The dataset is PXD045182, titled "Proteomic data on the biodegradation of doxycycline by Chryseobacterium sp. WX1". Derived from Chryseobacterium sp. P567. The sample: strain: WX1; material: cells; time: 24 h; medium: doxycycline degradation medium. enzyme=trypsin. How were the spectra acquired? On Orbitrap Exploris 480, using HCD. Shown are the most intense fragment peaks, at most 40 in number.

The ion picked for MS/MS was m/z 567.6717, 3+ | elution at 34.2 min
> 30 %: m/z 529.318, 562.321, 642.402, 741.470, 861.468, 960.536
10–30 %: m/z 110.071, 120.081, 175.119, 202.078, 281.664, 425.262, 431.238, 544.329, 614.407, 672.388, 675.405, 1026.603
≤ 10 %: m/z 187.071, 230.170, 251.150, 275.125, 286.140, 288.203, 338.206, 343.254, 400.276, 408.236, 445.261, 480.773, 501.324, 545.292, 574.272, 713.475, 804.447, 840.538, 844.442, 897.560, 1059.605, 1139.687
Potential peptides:
- (+229.16)-IGEIVVGEIHHIR, probability 0.99
Modifications: a TMT 6/10/11-plex tag on the N-terminus | Chemical formula: C74[13C]4H130N21[15N]O20 | Calculated monoisotopic mass: 1699.9936 Da | Mass error: -0.2 ppm | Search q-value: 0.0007 | Neutral mass: 1699.993 Da
Fragment annotation: 175.119 [y1] | 288.203 [y2] | 425.262 [y3] | 562.321 [y4] | 281.664 [y4^2] | 675.405 [y5] | 338.206 [y5^2] | 804.447 [y6] | 861.468 [y7] | 431.238 [y7^2] | 960.536 [y8] | 480.773 [y8^2] | 1059.605 [y9] | 343.254 [b1] | 400.276 [b2] | 529.318 [b3] | 642.402 [b4] | 741.470 [b5] | 840.538 [b6] | 897.560 [b7] | 1026.603 [b8] | 1139.687 [b9] | 408.236 [y3-17] | 545.292 [y4-17] | 844.442 [y7-17] | 501.324 [a3] | 614.407 [a4] | 713.475 [a5] | 187.071 [internal GE] | 251.150 [internal IH] | 275.125 [internal HH] | 286.140 [internal VGE] | 110.071 [H immonium] | 230.170 [tag ion]